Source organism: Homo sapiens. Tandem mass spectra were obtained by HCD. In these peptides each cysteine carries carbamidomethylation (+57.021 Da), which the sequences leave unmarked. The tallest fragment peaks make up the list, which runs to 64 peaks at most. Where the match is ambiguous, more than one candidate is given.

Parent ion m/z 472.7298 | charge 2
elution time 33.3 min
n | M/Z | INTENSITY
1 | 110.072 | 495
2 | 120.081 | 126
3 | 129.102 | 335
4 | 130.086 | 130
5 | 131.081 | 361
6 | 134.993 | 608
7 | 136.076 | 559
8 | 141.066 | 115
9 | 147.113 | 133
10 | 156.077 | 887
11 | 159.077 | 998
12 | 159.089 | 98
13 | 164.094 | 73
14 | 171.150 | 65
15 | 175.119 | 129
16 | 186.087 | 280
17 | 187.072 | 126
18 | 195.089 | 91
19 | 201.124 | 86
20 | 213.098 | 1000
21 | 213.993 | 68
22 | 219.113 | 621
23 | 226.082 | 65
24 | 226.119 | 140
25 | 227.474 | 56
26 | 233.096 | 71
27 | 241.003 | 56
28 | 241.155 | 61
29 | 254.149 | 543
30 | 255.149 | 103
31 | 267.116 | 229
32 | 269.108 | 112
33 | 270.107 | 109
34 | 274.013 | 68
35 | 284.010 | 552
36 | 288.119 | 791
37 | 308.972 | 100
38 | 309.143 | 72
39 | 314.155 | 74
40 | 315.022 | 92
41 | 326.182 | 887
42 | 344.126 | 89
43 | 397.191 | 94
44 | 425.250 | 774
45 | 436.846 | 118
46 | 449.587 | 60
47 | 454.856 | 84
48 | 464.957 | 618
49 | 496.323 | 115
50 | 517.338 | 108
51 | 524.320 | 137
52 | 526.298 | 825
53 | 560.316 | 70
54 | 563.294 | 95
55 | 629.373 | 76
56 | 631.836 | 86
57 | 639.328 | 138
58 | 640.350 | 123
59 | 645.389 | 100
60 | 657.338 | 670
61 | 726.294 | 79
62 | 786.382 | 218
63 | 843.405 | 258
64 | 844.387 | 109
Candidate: TGEMTVLGH, 0.99
Molecular formula: C39H65N11O14S
Intensity explained: 54%
Backbone bonds with an ion: 8 of 8
Protein match: DNA-directed RNA polymerase III subunit RPC4 (POLR3D, P05423)
Position in protein: 370-378
Order not shown by the fragments: none
Matched peaks: y1 +H 156.077, y2 +G 213.098, y3 +L 326.182, y4 +V 425.250, y5 +T 526.298, y6 +M 657.338, y7 +E 786.382, y8 +G 843.405, b2 +TG 159.077, b3 +E 288.119, y2-H2O 195.089, y6-H2O 639.328, b2-H2O 141.066, b3-H2O 270.107, a2 131.081, internal-GE 187.072, internal-TV 201.124, internal-MT 233.096, immonium H 110.072